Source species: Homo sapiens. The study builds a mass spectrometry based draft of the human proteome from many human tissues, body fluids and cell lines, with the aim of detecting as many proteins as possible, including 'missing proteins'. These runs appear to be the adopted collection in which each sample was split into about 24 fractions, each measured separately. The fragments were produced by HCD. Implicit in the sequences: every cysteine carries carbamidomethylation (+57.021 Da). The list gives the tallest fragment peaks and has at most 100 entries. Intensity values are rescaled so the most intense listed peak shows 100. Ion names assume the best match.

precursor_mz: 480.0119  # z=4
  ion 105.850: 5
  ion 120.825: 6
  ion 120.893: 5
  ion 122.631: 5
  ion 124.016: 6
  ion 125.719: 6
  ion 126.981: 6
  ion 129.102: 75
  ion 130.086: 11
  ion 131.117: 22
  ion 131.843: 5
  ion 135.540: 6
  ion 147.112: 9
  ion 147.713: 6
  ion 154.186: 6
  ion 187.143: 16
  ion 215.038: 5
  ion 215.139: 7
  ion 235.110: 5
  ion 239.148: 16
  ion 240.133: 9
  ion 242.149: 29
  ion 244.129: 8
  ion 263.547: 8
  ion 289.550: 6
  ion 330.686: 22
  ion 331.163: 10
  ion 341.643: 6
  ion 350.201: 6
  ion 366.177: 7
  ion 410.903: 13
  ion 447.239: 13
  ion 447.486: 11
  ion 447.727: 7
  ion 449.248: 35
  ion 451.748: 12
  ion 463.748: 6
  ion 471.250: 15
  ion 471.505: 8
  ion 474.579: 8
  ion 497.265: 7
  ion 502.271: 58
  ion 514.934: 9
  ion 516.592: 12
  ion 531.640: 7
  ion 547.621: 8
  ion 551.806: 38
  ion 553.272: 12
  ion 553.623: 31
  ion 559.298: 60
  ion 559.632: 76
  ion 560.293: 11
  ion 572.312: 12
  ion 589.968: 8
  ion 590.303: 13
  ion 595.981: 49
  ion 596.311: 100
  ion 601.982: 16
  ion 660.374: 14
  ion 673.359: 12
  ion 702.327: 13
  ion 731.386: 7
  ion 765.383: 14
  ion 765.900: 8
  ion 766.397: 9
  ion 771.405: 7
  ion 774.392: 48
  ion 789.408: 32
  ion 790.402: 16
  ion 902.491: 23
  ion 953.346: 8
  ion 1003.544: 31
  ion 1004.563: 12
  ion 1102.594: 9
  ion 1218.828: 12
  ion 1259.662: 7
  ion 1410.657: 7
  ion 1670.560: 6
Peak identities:
147.112 y1 +K
660.374 y5
330.686 y5^2+
789.408 y6 +E
902.491 y7 +L
451.748 y7^2+
1003.544 y8 +T
502.271 y8^2+
1102.594 y9 +V
551.806 y9^2+
410.903 y10^3+ +K
673.359 y11^2+ +D
449.248 y11^3+
774.392 y13^2+ +SD
516.592 y13^3+
559.298 y14^3+ +K
601.982 y15^3+ +Q
242.149 b2 +IQ
514.934 b13^3+
129.102 y1-18
130.086 y1-17
244.129 y2-18
771.405 y6-18
765.383 y13-18^2+
187.143 int TL-28
215.139 int TL
559.632 y14^3+ isotope
Possible identities:
1) IQKSDDKVTLEERLDK (prob. 99%)
Error: -1.6 ppm
Intensity explained: 54%
Backbone bonds with an ion: 12 of 15
Observed mass: 1916.018 Da